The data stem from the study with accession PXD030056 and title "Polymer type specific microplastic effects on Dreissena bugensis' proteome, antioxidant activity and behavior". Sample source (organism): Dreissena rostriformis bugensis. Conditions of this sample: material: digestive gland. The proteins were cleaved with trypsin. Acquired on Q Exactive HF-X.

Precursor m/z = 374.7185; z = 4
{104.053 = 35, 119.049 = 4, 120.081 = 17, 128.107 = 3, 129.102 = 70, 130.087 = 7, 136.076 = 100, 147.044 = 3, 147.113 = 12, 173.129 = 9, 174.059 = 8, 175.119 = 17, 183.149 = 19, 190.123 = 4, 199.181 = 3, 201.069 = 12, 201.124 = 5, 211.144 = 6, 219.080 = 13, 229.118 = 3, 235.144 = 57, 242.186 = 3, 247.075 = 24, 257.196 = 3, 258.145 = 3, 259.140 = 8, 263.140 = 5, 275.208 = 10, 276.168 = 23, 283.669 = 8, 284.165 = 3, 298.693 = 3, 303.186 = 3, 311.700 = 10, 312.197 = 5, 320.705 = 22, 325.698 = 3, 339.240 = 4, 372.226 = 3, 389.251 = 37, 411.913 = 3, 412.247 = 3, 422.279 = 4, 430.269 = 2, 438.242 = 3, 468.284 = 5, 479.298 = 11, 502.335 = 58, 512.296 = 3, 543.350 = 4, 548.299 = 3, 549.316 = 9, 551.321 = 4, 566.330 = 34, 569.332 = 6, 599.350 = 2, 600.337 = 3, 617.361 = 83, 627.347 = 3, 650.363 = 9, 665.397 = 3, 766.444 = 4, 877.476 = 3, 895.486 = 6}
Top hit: YVPLKETVSGFKK
Assignment confidence: 0.99
Modified residues: none
Monoisotopic mass: 1494.8446 Da
Intensity explained: 59%
Backbone bonds with an ion: 10 of 12
Observed mass: 1494.845 Da
Stretches of unproven order: Y1-V2, P3-L4
Interpreted peaks: y1 = 147.11 | y2 = 275.21 | y3 = 422.28 | y4 = 479.30 | y5 = 566.33 | y5^2 = 283.67 | y6 = 665.40 | y7 = 766.44 | y8 = 895.49 | y9^2 = 512.30 | y11^2 = 617.36 | y11^3 = 411.91 | b2 = 263.14 | y1-18 = 129.10 | y1-17 = 130.09 | y2-18 = 257.20 | y8-18 = 877.48 | a2 = 235.14 | int TV-28 = 173.13 | int PL-28 = 183.15 | int TV = 201.12 | int PL = 211.14 | int LK = 242.19 | int KE = 258.15 | int PLK = 339.24 | int PLKE = 468.28 | int PLKET = 569.33 | immonium F = 120.08 | immonium Y = 136.08 | y11^3 M+1 = 412.25